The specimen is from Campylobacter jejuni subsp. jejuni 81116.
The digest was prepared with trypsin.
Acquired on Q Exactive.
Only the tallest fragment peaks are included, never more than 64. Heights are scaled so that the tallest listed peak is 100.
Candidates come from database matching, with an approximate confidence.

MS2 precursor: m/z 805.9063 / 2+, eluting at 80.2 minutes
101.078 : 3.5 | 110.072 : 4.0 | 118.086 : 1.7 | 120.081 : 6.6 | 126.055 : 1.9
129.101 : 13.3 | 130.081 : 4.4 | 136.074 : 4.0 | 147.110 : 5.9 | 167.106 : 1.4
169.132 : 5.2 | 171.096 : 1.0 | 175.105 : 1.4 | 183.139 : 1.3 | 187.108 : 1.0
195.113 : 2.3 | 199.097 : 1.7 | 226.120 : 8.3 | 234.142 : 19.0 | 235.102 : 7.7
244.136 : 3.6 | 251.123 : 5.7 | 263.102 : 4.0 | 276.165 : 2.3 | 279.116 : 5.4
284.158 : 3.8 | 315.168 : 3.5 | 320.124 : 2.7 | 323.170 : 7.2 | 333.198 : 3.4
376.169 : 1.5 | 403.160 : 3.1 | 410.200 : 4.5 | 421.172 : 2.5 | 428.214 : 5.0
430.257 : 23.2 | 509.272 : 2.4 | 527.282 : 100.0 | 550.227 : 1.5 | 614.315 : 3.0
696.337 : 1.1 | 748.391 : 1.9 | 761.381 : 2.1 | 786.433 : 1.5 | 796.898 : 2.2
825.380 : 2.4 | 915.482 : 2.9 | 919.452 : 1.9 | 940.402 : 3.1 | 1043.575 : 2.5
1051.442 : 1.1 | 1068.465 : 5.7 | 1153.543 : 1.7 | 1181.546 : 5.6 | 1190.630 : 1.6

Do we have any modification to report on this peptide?
Modifications to report: none.

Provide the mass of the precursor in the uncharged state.
It is 1609.798 Da, since (m/z − 1.00728) × 2 gives that value.

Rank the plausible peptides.
- DFGTFKEDQIPVSK | 99%

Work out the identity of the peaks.
y_2 234.142, y_1-18 129.101, Imm-F 120.081, y_1 147.110, b_9 1068.465, b_10 1181.546, b_2 263.102, PVS internal 284.158, b_4-18 403.160, b_8 940.402, y_8 915.482, b_3 320.124, y_9 1043.575, b_4 421.172, b_7 825.380, precursor-18^2+ 796.898, y_13^2+ 748.391, y_10 1190.630, y_7 786.433, b_5-18 550.227, b_6 696.337, b_9-17 1051.442

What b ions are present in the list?
b2, b3, b4, b6, b7, b8, b9 and b10.

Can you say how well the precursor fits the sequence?
Using the theoretical m/z of 805.9067, one obtains an error of -0.5 ppm.